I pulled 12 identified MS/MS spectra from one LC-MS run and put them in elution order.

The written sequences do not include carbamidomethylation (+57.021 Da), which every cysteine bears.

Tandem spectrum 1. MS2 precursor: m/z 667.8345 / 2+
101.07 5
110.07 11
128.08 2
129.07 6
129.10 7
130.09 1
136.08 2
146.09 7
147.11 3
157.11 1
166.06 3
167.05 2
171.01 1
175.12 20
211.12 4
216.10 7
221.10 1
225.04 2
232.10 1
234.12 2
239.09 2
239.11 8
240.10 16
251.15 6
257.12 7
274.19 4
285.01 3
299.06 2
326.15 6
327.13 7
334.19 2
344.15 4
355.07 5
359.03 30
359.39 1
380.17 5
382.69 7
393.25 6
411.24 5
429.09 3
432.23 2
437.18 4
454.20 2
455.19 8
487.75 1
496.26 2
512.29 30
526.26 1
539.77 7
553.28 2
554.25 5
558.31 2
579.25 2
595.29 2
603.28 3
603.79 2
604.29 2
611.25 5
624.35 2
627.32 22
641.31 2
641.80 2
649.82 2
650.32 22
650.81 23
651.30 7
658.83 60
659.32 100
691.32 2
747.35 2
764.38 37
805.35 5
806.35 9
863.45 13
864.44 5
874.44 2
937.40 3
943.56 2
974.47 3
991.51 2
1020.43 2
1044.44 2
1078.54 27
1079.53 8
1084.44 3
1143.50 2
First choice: QQSQVHDTHVR - 0.99
Taxon: Homo sapiens
Fragment assignments:
m/z 659.32: prec-NH3++
m/z 658.83: prec-H2O++
m/z 764.38: y(6)
m/z 512.29: y(4)
m/z 1078.54: y(9)
m/z 627.32: y(5)
m/z 175.12: y(1)
m/z 240.10: b(2)-NH3
m/z 863.45: y(7)
m/z 110.07: imm(H)
m/z 806.35: b(7)-NH3
m/z 455.19: b(4)-NH3
m/z 239.11: b(2)-H2O
m/z 382.69: y(6)++
m/z 257.12: b(2)
m/z 539.77: y(9)++
m/z 216.10: internal-QS
m/z 327.13: b(3)-NH3
m/z 326.15: b(3)-H2O
m/z 411.24: y(3)
m/z 805.35: b(7)-H2O
m/z 554.25: b(5)-NH3
m/z 101.07: a(1)
m/z 344.15: b(3)
m/z 274.19: y(2)
m/z 974.47: y(8)-NH3
m/z 454.20: b(4)-H2O
m/z 432.23: y(7)++
m/z 595.29: y(10)-NH3++
m/z 991.51: y(8)
m/z 604.29: y(10)++ isotope
m/z 747.35: y(6)-NH3
m/z 1044.44: b(9)-NH3
m/z 553.28: b(5)-H2O
m/z 691.32: b(6)-NH3
m/z 496.26: y(8)++
m/z 603.79: y(10)++
m/z 487.75: y(8)-NH3++
m/z 157.11: y(1)-H2O

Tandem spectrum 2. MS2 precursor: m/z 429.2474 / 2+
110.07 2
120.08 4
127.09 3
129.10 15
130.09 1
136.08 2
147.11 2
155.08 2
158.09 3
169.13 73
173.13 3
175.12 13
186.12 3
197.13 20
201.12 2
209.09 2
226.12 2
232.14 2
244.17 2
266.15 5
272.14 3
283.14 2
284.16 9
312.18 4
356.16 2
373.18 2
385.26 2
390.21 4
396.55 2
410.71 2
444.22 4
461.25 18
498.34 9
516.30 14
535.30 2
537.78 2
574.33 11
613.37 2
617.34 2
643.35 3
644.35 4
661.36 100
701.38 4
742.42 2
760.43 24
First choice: PVSIATNR - 0.99
Taxon: Homo sapiens
Fragment assignments:
m/z 661.36: y(6)
m/z 169.13: a(2)
m/z 760.43: y(7)
m/z 197.13: b(2)
m/z 461.25: y(4)
m/z 175.12: y(1)
m/z 574.33: y(5)
m/z 284.16: b(3)
m/z 266.15: b(3)-H2O
m/z 390.21: y(3)
m/z 444.22: y(4)-NH3
m/z 272.14: y(2)-NH3
m/z 643.35: y(6)-H2O
m/z 158.09: y(1)-NH3
m/z 173.13: internal-SI-CO
m/z 373.18: y(3)-NH3
m/z 201.12: internal-SI
m/z 742.42: y(7)-H2O

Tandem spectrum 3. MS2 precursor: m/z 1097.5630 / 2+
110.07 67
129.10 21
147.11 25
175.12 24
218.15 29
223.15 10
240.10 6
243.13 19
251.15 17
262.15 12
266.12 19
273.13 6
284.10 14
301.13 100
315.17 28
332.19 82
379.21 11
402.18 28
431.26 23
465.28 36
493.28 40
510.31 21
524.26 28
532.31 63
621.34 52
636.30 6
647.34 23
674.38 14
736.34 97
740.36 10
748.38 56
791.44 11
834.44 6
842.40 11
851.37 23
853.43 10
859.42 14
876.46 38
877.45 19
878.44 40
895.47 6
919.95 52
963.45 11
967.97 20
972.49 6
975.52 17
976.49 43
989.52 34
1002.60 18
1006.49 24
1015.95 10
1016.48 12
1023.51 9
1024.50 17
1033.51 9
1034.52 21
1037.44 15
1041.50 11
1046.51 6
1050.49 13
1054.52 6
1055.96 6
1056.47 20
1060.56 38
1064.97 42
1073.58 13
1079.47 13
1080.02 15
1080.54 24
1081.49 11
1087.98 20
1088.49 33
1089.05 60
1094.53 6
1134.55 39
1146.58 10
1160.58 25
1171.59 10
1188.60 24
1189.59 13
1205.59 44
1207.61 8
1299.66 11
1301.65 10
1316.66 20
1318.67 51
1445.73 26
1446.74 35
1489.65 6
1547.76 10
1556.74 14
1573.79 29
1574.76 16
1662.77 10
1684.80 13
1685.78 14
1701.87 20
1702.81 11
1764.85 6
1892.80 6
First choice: LELHQQEQQALQTDTVNAK - 0.99
Taxon: Homo sapiens
Fragment assignments:
m/z 332.19: y(3)
m/z 110.07: imm(H)
m/z 532.31: y(5)
m/z 1089.05: prec-NH3++
m/z 748.38: y(7)
m/z 621.34: b(5)
m/z 919.95: y(16)++
m/z 1318.67: b(11)
m/z 1205.59: b(10)
m/z 976.49: y(17)++
m/z 878.44: b(7)
m/z 493.28: b(4)
m/z 1134.55: b(9)
m/z 1060.56: y(10)
m/z 465.28: a(4)
m/z 1446.74: b(12)
m/z 989.52: y(9)
m/z 218.15: y(2)
m/z 1573.79: y(14)
m/z 315.17: y(3)-NH3
m/z 1445.73: y(13)
m/z 147.11: y(1)
m/z 1006.49: b(8)
m/z 431.26: y(4)
m/z 647.34: y(6)
m/z 129.10: y(1)-H2O
m/z 967.97: y(17)-NH3++
m/z 266.12: internal-HQ
m/z 243.13: b(2)
m/z 251.15: internal-LH
m/z 1024.50: b(18)++
m/z 859.42: y(8)-NH3
m/z 1556.74: y(14)-NH3
m/z 1684.80: y(15)-NH3
m/z 1299.66: y(12)-NH3
m/z 379.21: internal-LHQ
m/z 1547.76: b(13)
m/z 1171.59: y(11)-NH3
m/z 223.15: internal-LH-CO
m/z 1301.65: b(11)-NH3
m/z 972.49: y(9)-NH3

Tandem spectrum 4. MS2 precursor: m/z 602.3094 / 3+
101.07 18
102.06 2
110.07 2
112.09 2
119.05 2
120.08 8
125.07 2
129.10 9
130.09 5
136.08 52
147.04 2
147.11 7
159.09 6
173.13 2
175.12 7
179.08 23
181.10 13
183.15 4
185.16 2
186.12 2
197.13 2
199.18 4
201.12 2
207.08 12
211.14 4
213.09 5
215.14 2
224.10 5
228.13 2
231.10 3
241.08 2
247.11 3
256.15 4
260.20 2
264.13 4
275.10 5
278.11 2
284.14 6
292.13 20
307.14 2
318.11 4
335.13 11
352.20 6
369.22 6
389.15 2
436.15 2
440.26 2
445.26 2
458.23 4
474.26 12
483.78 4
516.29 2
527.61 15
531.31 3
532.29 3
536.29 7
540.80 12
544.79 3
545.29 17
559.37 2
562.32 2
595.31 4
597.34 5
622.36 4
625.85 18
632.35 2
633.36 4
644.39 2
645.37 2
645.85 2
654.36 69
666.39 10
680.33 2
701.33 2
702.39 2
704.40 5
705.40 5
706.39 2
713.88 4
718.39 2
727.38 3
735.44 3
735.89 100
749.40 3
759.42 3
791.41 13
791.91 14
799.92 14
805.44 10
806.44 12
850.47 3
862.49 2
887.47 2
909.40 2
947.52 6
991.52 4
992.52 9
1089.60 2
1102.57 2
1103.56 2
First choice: [+43.0058]-YQYGGLNSGRPVTPPR - 0.99
Taxon: Homo sapiens
Fragment assignments:
m/z 735.89: y(14)++
m/z 654.36: y(13)++
m/z 136.08: imm(Y)
m/z 179.08: a(1)
m/z 292.13: internal-QY
m/z 101.07: imm(Q)
m/z 625.85: y(12)++
m/z 791.91: y(15)-NH3++ isotope
m/z 799.92: y(15)++
m/z 791.41: y(15)-NH3++
m/z 540.80: y(10)++
m/z 207.08: b(1)
m/z 335.13: b(2)
m/z 666.39: y(6)
m/z 175.12: y(1)
m/z 369.22: y(3)
m/z 352.20: y(3)-NH3
m/z 597.34: y(11)++
m/z 483.78: y(9)++
m/z 264.13: internal-QY-CO
m/z 318.11: b(2)-NH3
m/z 727.38: y(14)-NH3++
m/z 532.29: y(10)-NH3++
m/z 440.26: y(8)++
m/z 645.85: y(13)-NH3++
m/z 173.13: internal-VT-CO
m/z 307.14: a(2)
m/z 278.11: internal-YGG
m/z 228.13: internal-LN
m/z 862.49: y(8)-NH3
m/z 112.09: imm(R-NH3)
m/z 201.12: internal-VT
m/z 197.13: internal-PV

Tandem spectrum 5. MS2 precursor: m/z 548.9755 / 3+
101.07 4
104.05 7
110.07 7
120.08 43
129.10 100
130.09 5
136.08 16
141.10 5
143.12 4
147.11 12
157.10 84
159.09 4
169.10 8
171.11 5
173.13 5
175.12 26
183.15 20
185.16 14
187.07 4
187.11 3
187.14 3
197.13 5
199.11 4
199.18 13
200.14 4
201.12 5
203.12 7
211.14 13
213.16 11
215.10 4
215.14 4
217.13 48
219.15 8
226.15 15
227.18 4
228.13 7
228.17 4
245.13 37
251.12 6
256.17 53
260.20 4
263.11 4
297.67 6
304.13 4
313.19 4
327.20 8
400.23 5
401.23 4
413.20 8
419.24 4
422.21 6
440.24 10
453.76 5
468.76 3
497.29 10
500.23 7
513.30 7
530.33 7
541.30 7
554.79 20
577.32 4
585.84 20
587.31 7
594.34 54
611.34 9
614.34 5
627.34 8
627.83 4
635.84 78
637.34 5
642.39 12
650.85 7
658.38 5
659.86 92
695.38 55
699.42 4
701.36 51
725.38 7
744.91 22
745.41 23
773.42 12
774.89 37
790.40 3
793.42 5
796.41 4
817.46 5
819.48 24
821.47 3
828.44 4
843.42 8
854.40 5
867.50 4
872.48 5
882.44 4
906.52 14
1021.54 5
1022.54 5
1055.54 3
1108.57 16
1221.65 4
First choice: [+43.0058]-IVAPISDSPKPPPQR - 0.99
Taxon: Homo sapiens
Fragment assignments:
m/z 129.10: a(1)
m/z 659.86: y(12)++
m/z 157.10: b(1)
m/z 695.38: y(13)++
m/z 594.34: y(5)
m/z 256.17: b(2)
m/z 175.12: y(1)
m/z 819.48: y(7)
m/z 745.41: y(14)++ isotope
m/z 744.91: y(14)++
m/z 554.79: y(10)++
m/z 183.15: internal-PI-CO
m/z 1108.57: y(10)
m/z 226.15: internal-PK
m/z 906.52: y(8)
m/z 211.14: internal-PI
m/z 440.24: y(12)+++
m/z 497.29: y(4)
m/z 611.34: y(11)++
m/z 169.10: internal-AP
m/z 413.20: internal-PISD
m/z 327.20: b(3)
m/z 500.23: internal-PISDS
m/z 650.85: y(12)-H2O++
m/z 297.67: y(5)++
m/z 201.12: internal-IS
m/z 171.11: internal-VA
m/z 173.13: internal-IS-CO
m/z 141.10: internal-AP-CO
m/z 453.76: y(8)++
m/z 1022.54: y(9) isotope
m/z 400.23: y(3)
m/z 1021.54: y(9)
m/z 614.34: b(12)-H2O++
m/z 313.19: internal-SPK
m/z 1221.65: y(11)
m/z 228.17: a(2)
m/z 101.07: imm(Q)
m/z 143.12: internal-VA-CO

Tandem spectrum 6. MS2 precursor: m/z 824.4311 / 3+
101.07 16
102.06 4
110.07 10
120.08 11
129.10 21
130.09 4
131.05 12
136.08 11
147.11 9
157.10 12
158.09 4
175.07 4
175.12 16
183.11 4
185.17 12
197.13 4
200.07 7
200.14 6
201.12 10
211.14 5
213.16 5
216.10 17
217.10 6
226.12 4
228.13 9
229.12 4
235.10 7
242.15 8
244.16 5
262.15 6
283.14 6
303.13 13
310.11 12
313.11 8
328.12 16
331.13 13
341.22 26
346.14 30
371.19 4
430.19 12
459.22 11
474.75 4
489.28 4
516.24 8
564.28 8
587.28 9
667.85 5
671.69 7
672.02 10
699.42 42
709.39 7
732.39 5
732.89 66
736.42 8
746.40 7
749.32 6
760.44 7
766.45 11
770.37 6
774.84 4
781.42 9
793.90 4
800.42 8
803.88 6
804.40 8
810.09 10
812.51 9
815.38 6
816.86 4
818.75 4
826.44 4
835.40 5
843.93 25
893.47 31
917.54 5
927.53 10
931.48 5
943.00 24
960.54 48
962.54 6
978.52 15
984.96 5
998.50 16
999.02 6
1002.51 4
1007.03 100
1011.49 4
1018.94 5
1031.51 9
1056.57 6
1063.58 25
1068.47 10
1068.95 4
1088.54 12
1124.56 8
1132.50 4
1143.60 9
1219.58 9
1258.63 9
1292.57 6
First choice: [+43.0058]-SSQIGAVVSHQSSVIPDREYLR - 0.99
Taxon: Homo sapiens
Fragment assignments:
m/z 1007.03: y(18)++
m/z 893.47: y(15)++
m/z 346.14: b(3)
m/z 341.22: internal-IGAV
m/z 1063.58: y(19)++
m/z 843.93: y(14)++
m/z 943.00: y(16)++
m/z 175.12: y(1)
m/z 328.12: b(3)-H2O
m/z 101.07: imm(Q)
m/z 978.52: y(17)++
m/z 303.13: internal-QSS
m/z 131.05: b(1)
m/z 136.08: imm(Y)
m/z 459.22: b(4)
m/z 110.07: imm(H)
m/z 587.28: b(6)
m/z 228.13: internal-GAV
m/z 800.42: y(13)++
m/z 516.24: b(5)
m/z 736.42: y(5)
m/z 242.15: internal-IGA
m/z 200.07: b(2)-H2O
m/z 709.39: y(19)+++
m/z 667.85: y(11)++
m/z 818.75: prec-NH3+++
m/z 102.06: imm(E)
m/z 158.09: y(1)-NH3
m/z 474.75: y(7)++

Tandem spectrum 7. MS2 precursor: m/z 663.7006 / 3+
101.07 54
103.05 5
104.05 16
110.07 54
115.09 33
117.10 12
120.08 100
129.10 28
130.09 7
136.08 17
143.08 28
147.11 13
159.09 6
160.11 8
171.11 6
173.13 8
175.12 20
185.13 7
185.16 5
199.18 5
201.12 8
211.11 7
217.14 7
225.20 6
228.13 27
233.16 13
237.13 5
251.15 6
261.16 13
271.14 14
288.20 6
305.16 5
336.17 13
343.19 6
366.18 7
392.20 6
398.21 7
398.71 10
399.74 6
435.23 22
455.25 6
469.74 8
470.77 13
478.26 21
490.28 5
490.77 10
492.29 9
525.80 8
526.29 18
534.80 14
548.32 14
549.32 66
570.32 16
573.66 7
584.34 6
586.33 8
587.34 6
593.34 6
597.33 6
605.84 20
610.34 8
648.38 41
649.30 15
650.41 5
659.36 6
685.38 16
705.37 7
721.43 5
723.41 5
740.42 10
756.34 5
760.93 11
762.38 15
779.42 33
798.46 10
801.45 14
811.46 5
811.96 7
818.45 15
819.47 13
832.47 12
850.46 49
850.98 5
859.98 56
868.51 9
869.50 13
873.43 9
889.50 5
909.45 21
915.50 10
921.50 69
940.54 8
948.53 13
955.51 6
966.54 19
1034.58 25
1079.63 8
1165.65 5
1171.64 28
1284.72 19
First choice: [+43.0058]-VQPTHVIHLAAMVGGLFR - 0.99
Taxon: Homo sapiens
Fragment assignments:
m/z 120.08: imm(F)
m/z 921.50: y(9)
m/z 549.32: y(5)
m/z 859.98: y(16)++
m/z 101.07: imm(Q)
m/z 110.07: imm(H)
m/z 850.46: y(8)
m/z 648.38: y(6)
m/z 779.42: y(7)
m/z 115.09: a(1)
m/z 143.08: b(1)
m/z 1171.64: y(11)
m/z 228.13: internal-GGL
m/z 1034.58: y(10)
m/z 435.23: internal-PTHV
m/z 478.26: b(8)++
m/z 605.84: b(11)++
m/z 175.12: y(1)
m/z 1284.72: y(12)
m/z 526.29: b(9)-NH3++
m/z 104.05: imm(M)
m/z 685.38: internal-PTHVIH
m/z 570.32: b(10)++
m/z 818.45: b(7)
m/z 271.14: b(2)
m/z 548.32: internal-PTHVI
m/z 534.80: b(9)++
m/z 336.17: internal-PTH
m/z 233.16: internal-LF-CO
m/z 261.16: internal-LF
m/z 760.93: y(14)++
m/z 915.50: y(17)-NH3++
m/z 492.29: y(4)
m/z 525.80: b(9)-H2O++
m/z 586.33: y(11)++
m/z 469.74: b(8)-NH3++
m/z 573.66: y(16)+++
m/z 811.96: y(15)++ isotope
m/z 705.37: b(6)
m/z 185.13: internal-LA
m/z 171.11: internal-GL
m/z 251.15: internal-IH
m/z 955.51: b(8)
m/z 597.33: b(11)-NH3++
m/z 811.46: y(15)++
m/z 237.13: internal-HV
m/z 305.16: y(2)-NH3
m/z 850.98: y(16)-H2O++

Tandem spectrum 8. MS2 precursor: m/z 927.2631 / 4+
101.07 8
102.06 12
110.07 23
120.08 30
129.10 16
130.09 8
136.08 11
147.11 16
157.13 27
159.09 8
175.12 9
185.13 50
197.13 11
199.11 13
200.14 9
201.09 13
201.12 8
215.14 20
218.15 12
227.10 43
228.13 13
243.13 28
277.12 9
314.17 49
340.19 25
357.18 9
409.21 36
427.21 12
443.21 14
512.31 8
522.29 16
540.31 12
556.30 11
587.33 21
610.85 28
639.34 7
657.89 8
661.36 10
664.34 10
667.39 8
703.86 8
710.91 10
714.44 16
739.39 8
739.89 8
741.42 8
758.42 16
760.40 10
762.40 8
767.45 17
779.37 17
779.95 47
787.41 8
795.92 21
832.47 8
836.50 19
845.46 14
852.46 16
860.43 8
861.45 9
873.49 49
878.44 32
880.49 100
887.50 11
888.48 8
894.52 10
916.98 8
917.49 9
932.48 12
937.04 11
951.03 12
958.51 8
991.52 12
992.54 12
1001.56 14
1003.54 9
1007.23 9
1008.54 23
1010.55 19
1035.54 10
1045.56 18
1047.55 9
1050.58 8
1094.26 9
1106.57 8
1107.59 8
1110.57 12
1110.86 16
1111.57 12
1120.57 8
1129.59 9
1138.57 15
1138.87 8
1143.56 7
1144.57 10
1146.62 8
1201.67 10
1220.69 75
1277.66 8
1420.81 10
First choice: IAELEMGLLHLQQNIEIPEISLPIHPMITNVAK picked at isotope +1 - 0.90
Taxon: Homo sapiens
Fragment assignments:
m/z 880.49: y(16)++
m/z 1220.69: b(11)
m/z 185.13: b(2)
m/z 314.17: b(3)
m/z 873.49: y(8)
m/z 227.10: internal-PE
m/z 243.13: internal-EL
m/z 610.85: b(11)++
m/z 157.13: a(2)
m/z 340.19: internal-EIP
m/z 110.07: imm(H)
m/z 587.33: y(16)+++
m/z 795.92: b(14)++
m/z 215.14: internal-IT
m/z 1010.55: y(9)
m/z 767.45: y(14)++
m/z 758.42: y(7)-H2O
m/z 129.10: y(1)-H2O
m/z 147.11: y(1)
m/z 852.46: b(15)++
m/z 443.21: internal-AELE
m/z 1001.56: y(18)++
m/z 199.11: internal-PE-CO
m/z 201.09: internal-AE
m/z 228.13: internal-NI
m/z 540.31: internal-PEISL
m/z 102.06: imm(E)
m/z 218.15: y(2)
m/z 992.54: y(9)-H2O
m/z 197.13: internal-IT-H2O
m/z 937.04: y(17)++
m/z 556.30: b(5)
m/z 710.91: y(13)++
m/z 1420.81: y(13)
m/z 917.49: b(16)++ isotope
m/z 357.18: internal-NIE
m/z 200.14: y(2)-H2O
m/z 201.12: y(2)-NH3
m/z 1050.58: y(28)+++
m/z 916.98: b(16)++
m/z 130.09: y(1)-NH3
m/z 787.41: b(14)-NH3++
m/z 1107.59: b(10)
m/z 101.07: imm(Q)
m/z 667.39: y(12)++

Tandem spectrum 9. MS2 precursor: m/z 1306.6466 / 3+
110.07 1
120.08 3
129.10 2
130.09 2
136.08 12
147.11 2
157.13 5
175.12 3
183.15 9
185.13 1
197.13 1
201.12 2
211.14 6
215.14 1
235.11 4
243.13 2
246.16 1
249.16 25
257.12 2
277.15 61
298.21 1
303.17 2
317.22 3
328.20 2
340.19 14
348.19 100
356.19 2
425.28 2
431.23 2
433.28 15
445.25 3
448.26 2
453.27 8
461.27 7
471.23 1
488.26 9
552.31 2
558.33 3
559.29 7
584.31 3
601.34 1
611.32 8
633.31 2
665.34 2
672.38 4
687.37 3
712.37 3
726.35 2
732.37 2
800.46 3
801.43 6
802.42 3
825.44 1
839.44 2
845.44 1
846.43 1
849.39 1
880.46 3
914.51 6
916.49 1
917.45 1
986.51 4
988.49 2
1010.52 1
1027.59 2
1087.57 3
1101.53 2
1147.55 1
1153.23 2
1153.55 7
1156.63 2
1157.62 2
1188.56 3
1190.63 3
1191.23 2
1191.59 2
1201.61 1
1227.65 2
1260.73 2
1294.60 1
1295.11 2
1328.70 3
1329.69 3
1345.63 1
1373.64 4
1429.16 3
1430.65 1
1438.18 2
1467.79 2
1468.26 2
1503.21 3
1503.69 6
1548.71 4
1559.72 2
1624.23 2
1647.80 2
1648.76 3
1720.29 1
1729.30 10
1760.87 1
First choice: IYAIPIEIMQGTGEELFDHIVSCISDFLDYMGIK - 0.99
Taxon: Homo sapiens
Fragment assignments:
m/z 348.19: b(3)
m/z 277.15: b(2)
m/z 249.16: a(2)
m/z 433.28: a(4)
m/z 340.19: internal-PIE
m/z 136.08: imm(Y)
m/z 1729.30: y(30)++
m/z 183.15: internal-IP-CO
m/z 611.32: y(5)
m/z 453.27: internal-IPIE
m/z 461.27: b(4)
m/z 211.14: internal-IP
m/z 157.13: internal-AI-CO
m/z 986.51: y(8)
m/z 235.11: internal-YA
m/z 1373.64: y(24)++
m/z 1548.71: y(13)
m/z 1188.56: y(10)
m/z 120.08: imm(F)
m/z 1503.21: y(26)++
m/z 584.31: internal-PIEIM
m/z 712.37: internal-PIEIMQ
m/z 317.22: y(3)
m/z 558.33: b(5)
m/z 445.25: internal-YAIP
m/z 800.46: b(7)
m/z 1429.16: y(25)-NH3++
m/z 448.26: y(4)
m/z 726.35: y(6)
m/z 1295.11: y(22)++ isotope
m/z 1559.72: y(27)++
m/z 243.13: internal-IE
m/z 431.23: y(4)-NH3
m/z 129.10: y(1)-H2O
m/z 201.12: internal-IS
m/z 147.11: y(1)
m/z 1624.23: y(28)++
m/z 1101.53: y(9)
m/z 839.44: y(7)
m/z 130.09: y(1)-NH3
m/z 1760.87: y(15)
m/z 110.07: imm(H)
m/z 215.14: internal-IE-CO
m/z 1294.60: y(22)++
m/z 185.13: internal-AI

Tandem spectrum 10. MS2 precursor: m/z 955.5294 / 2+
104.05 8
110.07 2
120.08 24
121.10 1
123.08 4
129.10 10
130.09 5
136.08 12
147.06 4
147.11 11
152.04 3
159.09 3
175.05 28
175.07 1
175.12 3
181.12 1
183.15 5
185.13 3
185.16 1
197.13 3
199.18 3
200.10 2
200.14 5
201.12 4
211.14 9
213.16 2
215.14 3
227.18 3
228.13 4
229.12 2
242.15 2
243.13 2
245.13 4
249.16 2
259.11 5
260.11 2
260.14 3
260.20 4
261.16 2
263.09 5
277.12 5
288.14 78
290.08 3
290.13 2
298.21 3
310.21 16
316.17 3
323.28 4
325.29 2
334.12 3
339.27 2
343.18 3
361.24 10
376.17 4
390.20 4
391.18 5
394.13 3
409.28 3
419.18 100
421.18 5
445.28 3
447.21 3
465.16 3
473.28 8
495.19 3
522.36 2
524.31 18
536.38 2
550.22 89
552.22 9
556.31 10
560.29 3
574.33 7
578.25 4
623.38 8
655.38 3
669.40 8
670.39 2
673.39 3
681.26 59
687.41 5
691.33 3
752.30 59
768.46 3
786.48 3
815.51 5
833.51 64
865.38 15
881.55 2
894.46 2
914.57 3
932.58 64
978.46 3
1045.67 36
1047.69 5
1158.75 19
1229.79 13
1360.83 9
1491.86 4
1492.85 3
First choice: [+43.0058]-MLMMMALLVPLVYTIK - 0.99
Taxon: Homo sapiens
Fragment assignments:
m/z 419.18: b(3)
m/z 550.22: b(4)
m/z 288.14: b(2)
m/z 833.51: y(7)
m/z 932.58: y(8)
m/z 752.30: b(6)
m/z 681.26: b(5)
m/z 1045.67: y(9)
m/z 175.05: b(1)
m/z 1158.75: y(10)
m/z 524.31: y(4)
m/z 310.21: internal-LVP
m/z 865.38: b(7)
m/z 1229.79: y(11)
m/z 136.08: imm(Y)
m/z 147.11: y(1)
m/z 361.24: y(3)
m/z 129.10: y(1)-H2O
m/z 211.14: internal-PL
m/z 1360.83: y(12)
m/z 623.38: y(5)
m/z 104.05: imm(M)
m/z 473.28: internal-PLVY
m/z 574.33: internal-PLVYT
m/z 183.15: internal-PL-CO
m/z 130.09: y(1)-NH3
m/z 687.41: internal-PLVYTI
m/z 391.18: a(3)
m/z 263.09: internal-MM
m/z 815.51: y(7)-H2O
m/z 260.20: y(2)
m/z 245.13: internal-LM
m/z 1491.86: y(13)
m/z 376.17: internal-LMM
m/z 147.06: a(1)
m/z 978.46: b(8)
m/z 197.13: internal-VP
m/z 447.21: internal-MMAL
m/z 227.18: internal-LL
m/z 409.28: internal-VPLV
m/z 465.16: internal-MMMA
m/z 334.12: internal-MMA
m/z 185.13: internal-AL
m/z 215.14: internal-TI
m/z 394.13: internal-MMM
m/z 316.17: internal-MAL
m/z 260.14: a(2)
m/z 199.18: internal-LL-CO
m/z 914.57: y(8)-H2O
m/z 298.21: internal-ALL
m/z 213.16: internal-LV
m/z 185.16: internal-LV-CO

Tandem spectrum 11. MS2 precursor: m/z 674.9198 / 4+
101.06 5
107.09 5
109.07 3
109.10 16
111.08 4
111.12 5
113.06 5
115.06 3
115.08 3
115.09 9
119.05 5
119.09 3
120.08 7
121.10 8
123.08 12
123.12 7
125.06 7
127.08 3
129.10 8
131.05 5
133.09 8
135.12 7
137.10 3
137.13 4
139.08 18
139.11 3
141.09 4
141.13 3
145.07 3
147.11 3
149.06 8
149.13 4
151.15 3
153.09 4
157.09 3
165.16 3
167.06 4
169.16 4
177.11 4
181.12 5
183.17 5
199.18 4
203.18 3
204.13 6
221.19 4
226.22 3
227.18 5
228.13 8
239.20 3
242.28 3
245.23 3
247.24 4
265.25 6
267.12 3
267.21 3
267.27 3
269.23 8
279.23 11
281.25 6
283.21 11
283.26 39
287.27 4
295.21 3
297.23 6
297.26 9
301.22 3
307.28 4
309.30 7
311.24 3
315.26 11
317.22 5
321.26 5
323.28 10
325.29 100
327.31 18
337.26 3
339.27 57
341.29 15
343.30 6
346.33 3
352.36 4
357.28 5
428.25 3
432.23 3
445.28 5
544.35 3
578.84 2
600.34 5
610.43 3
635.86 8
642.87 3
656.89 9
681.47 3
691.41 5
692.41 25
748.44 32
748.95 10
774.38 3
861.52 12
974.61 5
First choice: VQDAFAAAKLLALALIILLGFVQIGK - 0.99
Taxon: Homo sapiens
Fragment assignments:
m/z 748.44: y(7)
m/z 692.41: b(14)++
m/z 861.52: y(8)
m/z 748.95: b(15)++
m/z 656.89: b(13)++
m/z 228.13: b(2)
m/z 129.10: y(1)-H2O
m/z 120.08: imm(F)
m/z 204.13: y(2)
m/z 600.34: b(12)++
m/z 691.41: y(6)
m/z 974.61: y(9)
m/z 317.22: y(3)
m/z 445.28: y(4)
m/z 544.35: y(5)
m/z 147.11: y(1)
m/z 774.38: b(8)
m/z 428.25: y(4)-NH3

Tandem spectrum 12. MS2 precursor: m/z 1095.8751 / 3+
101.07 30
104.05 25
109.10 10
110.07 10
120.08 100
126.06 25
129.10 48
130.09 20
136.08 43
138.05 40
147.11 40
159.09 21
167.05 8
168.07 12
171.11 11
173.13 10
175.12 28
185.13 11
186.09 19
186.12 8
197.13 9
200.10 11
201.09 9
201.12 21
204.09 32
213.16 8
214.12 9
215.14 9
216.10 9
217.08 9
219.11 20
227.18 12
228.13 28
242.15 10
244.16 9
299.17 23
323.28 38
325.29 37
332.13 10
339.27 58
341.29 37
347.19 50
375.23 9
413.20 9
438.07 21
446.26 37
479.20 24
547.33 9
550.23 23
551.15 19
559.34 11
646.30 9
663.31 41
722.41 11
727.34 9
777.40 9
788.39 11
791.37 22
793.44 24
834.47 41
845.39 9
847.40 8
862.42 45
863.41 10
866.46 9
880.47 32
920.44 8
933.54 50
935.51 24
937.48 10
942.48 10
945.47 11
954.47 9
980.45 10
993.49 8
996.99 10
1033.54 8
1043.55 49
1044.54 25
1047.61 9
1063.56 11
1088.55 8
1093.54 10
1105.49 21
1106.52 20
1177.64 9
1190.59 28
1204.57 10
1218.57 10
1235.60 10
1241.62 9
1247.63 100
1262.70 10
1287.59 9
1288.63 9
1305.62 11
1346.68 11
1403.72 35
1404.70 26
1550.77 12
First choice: AFMEALQAGADISMIGQFGVGFYSAYLVAEK picked at isotope +1 - 0.90
Fragment assignments:
m/z 120.08: imm(F)
m/z 1247.63: y(11)
m/z 347.19: y(3)
m/z 1043.55: y(9)
m/z 129.10: y(1)-H2O
m/z 862.42: b(8)
m/z 136.08: imm(Y)
m/z 663.31: b(6)
m/z 147.11: y(1)
m/z 446.26: y(4)
m/z 1403.72: y(13)
m/z 880.47: y(8)
m/z 101.07: imm(Q)
m/z 1190.59: y(10)
m/z 104.05: imm(M)
m/z 479.20: b(4)
m/z 793.44: y(7)
m/z 299.17: internal-IGQ
m/z 550.23: b(5)
m/z 791.37: b(7)
m/z 201.12: internal-IS
m/z 1105.49: b(11)
m/z 219.11: b(2)
m/z 130.09: y(1)-NH3
m/z 186.09: internal-GQ
m/z 1550.77: y(14)
m/z 1305.62: b(13)
m/z 171.11: internal-IG
m/z 722.41: y(6)
m/z 200.10: internal-QA
m/z 1346.68: y(12)
m/z 185.13: internal-AL
m/z 559.34: y(5)
m/z 173.13: internal-IS-CO
m/z 1218.57: b(12)
m/z 332.13: internal-MEA
m/z 242.15: internal-LQ
m/z 201.09: internal-EA
m/z 214.12: internal-GVG
m/z 845.39: b(8)-NH3
m/z 1287.59: b(13)-H2O
m/z 213.16: internal-LV

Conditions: The material is from Homo sapiens. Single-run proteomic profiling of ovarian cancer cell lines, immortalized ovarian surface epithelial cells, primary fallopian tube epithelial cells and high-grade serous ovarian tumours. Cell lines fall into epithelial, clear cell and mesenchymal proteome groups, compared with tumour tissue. The proteins underwent trypsin digestion. Fragmentation type: HCD.